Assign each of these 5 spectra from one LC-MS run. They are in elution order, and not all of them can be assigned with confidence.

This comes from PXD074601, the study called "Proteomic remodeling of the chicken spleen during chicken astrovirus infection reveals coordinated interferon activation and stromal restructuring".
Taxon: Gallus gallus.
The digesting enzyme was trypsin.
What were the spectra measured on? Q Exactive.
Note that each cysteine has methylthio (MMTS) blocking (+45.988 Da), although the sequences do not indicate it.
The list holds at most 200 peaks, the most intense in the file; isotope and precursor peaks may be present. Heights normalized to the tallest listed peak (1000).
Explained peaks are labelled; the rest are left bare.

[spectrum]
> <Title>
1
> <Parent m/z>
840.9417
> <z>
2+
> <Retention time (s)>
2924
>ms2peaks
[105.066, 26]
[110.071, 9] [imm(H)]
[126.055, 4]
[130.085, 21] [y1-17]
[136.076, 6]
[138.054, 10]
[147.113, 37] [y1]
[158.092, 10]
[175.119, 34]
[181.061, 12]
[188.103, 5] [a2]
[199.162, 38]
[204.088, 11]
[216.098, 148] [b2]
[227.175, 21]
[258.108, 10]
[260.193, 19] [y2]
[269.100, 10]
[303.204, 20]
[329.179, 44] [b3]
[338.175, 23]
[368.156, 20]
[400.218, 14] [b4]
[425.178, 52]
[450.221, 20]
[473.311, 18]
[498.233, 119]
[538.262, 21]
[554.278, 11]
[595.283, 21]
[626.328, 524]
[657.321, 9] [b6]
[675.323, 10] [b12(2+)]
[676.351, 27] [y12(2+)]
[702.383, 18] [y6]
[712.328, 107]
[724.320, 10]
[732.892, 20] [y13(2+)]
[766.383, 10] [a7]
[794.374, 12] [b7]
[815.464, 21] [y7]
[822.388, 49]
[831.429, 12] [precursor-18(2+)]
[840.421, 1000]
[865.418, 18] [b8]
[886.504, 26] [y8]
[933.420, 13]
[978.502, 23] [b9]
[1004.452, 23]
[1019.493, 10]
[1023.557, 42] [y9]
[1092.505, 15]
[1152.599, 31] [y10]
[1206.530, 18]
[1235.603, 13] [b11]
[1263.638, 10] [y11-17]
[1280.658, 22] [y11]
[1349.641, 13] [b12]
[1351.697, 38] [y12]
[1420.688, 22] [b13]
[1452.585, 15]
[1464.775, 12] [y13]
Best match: SQIAQEHALQENAIK isolated at M+1
Chance of being right: 99%
Modified residues: none
Monoisotopic mass: 1678.8638 Da
Cleavages seen: 12 of 14
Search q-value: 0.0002
Stretches of unproven order: S1-Q2, Q10-E11

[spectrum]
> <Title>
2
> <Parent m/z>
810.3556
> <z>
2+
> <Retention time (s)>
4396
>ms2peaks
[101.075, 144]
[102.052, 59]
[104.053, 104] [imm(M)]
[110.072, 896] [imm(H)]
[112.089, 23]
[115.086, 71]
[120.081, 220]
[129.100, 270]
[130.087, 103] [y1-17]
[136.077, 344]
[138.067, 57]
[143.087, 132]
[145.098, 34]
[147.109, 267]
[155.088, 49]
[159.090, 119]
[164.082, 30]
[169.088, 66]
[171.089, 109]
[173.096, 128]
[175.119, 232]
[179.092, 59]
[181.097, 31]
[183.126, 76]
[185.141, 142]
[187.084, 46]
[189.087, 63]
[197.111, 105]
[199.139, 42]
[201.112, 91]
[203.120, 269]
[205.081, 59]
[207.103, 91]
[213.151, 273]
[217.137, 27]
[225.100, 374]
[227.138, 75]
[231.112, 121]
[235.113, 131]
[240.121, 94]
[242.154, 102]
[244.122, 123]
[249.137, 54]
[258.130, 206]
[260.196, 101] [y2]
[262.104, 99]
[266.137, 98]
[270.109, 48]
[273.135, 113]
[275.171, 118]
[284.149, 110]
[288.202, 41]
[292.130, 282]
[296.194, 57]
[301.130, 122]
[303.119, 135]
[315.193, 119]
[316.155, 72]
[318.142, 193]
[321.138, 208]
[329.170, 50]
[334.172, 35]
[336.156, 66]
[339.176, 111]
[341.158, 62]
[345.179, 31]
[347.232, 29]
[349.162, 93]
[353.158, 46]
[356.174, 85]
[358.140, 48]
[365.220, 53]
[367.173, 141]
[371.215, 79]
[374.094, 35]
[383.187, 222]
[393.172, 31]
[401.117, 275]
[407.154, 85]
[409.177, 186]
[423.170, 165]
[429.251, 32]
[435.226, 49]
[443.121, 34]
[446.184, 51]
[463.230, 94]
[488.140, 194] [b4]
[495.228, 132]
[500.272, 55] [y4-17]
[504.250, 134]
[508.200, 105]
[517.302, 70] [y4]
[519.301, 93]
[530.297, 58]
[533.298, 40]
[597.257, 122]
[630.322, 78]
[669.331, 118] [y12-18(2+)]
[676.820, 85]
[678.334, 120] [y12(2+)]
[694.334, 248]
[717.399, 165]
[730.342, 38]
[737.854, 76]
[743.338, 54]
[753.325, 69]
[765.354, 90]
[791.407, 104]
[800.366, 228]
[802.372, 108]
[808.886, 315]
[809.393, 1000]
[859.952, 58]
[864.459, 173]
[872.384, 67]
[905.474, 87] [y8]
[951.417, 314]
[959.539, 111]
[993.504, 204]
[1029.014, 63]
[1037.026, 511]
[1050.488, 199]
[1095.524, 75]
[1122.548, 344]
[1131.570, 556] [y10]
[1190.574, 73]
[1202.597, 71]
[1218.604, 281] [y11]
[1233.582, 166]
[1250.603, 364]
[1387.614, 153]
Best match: NCHSPEGMSLQELK isolated at M+1
Chance of being right: 80%

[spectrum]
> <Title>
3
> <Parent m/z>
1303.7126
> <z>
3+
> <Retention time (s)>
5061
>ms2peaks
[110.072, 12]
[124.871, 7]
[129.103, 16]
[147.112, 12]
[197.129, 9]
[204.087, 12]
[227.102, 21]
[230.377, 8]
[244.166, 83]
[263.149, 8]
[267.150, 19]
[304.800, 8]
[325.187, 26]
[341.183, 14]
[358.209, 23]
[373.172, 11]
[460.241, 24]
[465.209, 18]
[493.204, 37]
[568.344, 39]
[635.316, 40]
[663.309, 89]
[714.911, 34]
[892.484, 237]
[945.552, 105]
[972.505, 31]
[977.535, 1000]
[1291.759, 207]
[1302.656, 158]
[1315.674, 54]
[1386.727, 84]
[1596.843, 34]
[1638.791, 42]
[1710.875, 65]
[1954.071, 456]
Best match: none found

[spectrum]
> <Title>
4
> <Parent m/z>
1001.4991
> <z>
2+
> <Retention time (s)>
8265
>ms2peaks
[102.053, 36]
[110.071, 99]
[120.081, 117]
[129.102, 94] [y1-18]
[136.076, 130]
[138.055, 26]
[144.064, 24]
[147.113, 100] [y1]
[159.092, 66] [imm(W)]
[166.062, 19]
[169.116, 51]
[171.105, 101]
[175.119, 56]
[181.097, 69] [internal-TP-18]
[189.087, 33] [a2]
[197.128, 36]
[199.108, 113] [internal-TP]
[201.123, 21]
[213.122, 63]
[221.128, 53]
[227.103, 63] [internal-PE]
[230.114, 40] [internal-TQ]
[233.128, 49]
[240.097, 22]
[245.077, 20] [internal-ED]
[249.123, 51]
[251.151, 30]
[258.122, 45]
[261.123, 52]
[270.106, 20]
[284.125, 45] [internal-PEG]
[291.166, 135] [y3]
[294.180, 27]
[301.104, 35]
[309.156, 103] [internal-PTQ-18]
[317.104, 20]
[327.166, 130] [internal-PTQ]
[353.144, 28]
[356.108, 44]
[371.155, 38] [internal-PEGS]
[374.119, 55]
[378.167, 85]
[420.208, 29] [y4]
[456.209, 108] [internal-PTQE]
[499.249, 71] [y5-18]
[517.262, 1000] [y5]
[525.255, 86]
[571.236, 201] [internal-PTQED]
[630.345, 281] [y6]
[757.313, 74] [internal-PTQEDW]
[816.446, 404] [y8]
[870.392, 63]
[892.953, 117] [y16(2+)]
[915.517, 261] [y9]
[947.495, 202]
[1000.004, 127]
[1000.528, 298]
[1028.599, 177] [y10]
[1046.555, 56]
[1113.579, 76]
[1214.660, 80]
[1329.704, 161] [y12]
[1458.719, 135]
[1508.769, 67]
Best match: DTPTQEDWLVSVLPEGSK isolated at M+1
Chance of being right: 99%
Modified residues: none
Monoisotopic mass: 1999.9739 Da
Cleavages seen: 10 of 17
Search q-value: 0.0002
Stretches of unproven order: D1-T2, P3-E6, D7-W8, S11-V12, G16-S17

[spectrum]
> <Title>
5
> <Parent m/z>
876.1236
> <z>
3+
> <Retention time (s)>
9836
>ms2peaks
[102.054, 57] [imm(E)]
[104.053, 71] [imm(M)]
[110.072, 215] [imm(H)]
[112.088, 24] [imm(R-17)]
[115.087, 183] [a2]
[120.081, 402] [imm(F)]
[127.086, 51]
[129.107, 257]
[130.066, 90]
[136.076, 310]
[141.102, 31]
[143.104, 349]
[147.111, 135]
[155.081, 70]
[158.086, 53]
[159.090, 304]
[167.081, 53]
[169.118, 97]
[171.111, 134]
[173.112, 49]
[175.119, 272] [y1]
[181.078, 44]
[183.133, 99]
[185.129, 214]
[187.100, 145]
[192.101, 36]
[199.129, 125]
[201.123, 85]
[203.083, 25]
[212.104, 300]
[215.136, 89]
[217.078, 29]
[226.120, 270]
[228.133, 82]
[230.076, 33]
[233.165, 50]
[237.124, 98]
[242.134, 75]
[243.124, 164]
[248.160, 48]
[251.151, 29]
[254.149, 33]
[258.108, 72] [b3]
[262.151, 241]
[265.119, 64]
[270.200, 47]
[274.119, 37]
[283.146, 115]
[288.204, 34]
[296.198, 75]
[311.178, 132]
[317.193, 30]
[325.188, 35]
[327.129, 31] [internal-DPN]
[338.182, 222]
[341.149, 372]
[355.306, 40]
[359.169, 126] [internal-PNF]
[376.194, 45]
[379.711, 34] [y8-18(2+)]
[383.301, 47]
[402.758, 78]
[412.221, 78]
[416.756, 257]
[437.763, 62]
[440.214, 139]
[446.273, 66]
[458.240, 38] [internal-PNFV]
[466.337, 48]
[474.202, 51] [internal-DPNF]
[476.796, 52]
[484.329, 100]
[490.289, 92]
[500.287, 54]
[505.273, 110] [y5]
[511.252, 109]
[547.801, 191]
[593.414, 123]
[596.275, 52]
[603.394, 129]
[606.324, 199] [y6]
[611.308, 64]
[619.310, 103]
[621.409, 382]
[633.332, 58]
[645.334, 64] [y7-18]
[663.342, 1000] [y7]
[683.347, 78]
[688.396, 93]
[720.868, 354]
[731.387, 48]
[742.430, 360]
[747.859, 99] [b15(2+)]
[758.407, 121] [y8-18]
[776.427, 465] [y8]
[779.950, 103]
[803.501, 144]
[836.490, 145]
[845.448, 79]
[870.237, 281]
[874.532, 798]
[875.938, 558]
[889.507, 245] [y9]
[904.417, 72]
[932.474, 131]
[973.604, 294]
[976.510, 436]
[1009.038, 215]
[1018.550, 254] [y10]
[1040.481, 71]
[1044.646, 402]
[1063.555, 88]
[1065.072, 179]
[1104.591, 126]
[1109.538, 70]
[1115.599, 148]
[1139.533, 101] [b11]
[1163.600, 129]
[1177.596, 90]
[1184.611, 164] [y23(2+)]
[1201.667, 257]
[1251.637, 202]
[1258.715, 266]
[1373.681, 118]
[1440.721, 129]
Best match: AADPNFVMGHVIANGLELIGTGSSVR isolated at M+1
Chance of being right: 90%
Modified residues: none
Monoisotopic mass: 2624.3381 Da
Cleavages seen: 10 of 25
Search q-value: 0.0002
Stretches of unproven order: A1-D3, P4-V11, I12-G15, G22-V25